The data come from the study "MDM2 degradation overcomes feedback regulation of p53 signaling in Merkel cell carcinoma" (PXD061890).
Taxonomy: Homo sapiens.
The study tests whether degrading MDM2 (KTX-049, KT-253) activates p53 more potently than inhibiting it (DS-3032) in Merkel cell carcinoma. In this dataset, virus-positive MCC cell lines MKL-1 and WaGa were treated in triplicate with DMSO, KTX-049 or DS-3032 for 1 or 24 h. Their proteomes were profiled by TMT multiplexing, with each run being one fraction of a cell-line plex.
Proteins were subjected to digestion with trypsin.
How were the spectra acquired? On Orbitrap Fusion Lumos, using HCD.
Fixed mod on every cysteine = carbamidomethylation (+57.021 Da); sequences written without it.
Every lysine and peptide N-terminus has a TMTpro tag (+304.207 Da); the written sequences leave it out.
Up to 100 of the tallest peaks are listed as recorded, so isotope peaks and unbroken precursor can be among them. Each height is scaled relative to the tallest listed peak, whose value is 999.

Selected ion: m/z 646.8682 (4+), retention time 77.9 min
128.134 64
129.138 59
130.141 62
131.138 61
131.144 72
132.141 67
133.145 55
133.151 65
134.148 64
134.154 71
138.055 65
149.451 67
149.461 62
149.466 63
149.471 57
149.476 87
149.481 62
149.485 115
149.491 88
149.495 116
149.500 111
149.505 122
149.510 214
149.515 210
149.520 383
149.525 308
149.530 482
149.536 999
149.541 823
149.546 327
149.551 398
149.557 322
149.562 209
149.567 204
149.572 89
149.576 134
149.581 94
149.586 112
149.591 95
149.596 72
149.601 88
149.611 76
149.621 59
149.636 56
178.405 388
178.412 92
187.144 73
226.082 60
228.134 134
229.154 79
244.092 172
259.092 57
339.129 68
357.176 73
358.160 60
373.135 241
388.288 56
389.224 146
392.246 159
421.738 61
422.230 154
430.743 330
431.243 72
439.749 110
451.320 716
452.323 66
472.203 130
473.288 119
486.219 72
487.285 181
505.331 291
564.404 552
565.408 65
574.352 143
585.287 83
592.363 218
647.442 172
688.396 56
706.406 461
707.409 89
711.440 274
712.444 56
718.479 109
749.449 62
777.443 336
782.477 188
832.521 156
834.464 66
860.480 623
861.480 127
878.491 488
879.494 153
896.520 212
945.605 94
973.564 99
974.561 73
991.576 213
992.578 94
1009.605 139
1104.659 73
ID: SLSNATIINEEVLNAM[Oxidation]LK - confident
Modified residues: oxidation on M16
Theoretical neutral mass: 2583.4439 Da
Precursor mass error: -0.1 ppm
Backbone bonds with an ion: 14 of 17
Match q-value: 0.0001
Protein: Signal recognition particle subunit SRP54 (SRP54, P61011)
Position in protein: 16-33
Taxon: Homo sapiens
Precursor neutral mass: 2583.444 Da
Peaks accounted for: y1 at 451.320, y2 at 564.404, y3 at 711.440, y4 at 782.477, y5 at 896.520, y6 at 1009.605, b1 at 392.246, b2 at 505.331, b3 at 592.363, b4 at 706.406, b5 at 777.443, b6 at 878.491, b7 at 991.576, b8 at 1104.659, y3-CH4SO at 647.442, y4-CH4SO at 718.479, y5-CH4SO at 832.521, y6-CH4SO at 945.605, b3-H2O at 574.352, b4-H2O at 688.396, b6-H2O at 860.480, b7-H2O at 973.564, a5 at 749.449, internal INE at 357.176, internal EEV at 358.160, internal NEE at 373.135, internal NEEV at 472.203, internal INEE at 486.219, tag reporter at 128.134, tag reporter at 129.138, tag reporter at 130.141, tag reporter at 131.138, tag reporter at 131.144, tag reporter at 132.141, tag reporter at 133.145, tag reporter at 133.151, tag reporter at 134.148, tag reporter at 134.154, y1 iso1 at 452.323, y2 iso1 at 565.408, b4 iso1 at 707.409, y3 iso1 at 712.444, b6-H2O iso1 at 861.480, b6 iso1 at 879.494, b7-H2O iso1 at 974.561, b7 iso1 at 992.578